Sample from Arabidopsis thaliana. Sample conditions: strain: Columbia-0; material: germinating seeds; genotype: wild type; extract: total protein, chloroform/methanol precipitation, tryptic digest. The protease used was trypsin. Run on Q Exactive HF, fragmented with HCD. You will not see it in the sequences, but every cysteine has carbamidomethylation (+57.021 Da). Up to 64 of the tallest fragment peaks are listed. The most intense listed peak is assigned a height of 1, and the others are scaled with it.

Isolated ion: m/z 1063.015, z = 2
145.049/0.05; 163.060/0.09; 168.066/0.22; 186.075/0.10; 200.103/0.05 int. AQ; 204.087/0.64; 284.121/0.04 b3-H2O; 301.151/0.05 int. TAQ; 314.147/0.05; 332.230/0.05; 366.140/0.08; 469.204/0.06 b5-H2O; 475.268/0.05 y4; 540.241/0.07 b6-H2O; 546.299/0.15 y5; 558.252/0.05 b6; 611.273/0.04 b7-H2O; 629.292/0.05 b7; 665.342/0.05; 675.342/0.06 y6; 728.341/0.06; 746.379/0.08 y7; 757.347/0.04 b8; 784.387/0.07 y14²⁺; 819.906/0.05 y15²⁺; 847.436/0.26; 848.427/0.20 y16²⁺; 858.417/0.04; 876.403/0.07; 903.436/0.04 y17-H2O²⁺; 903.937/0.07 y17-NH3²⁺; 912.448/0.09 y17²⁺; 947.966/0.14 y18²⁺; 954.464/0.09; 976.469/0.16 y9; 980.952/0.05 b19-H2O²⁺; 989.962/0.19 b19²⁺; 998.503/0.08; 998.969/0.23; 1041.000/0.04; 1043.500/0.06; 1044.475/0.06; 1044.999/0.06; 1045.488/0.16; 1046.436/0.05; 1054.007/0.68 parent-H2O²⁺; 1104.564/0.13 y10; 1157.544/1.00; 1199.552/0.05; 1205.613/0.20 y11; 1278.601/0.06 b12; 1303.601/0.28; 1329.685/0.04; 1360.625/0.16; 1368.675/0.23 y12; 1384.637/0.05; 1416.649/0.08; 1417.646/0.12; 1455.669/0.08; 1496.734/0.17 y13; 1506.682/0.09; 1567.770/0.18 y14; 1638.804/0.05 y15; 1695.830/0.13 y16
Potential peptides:
- ETAQGAAQYTKETAEAGRDK (0.99)
Modifications: none | Molecular formula: C87H141N27O35 | Theoretical neutral mass: 2124.0083 Da | Backbone bonds with an ion: 16 of 19 | Neutral mass: 2124.015 Da | Order taken from the database: E1-T2, G17-D19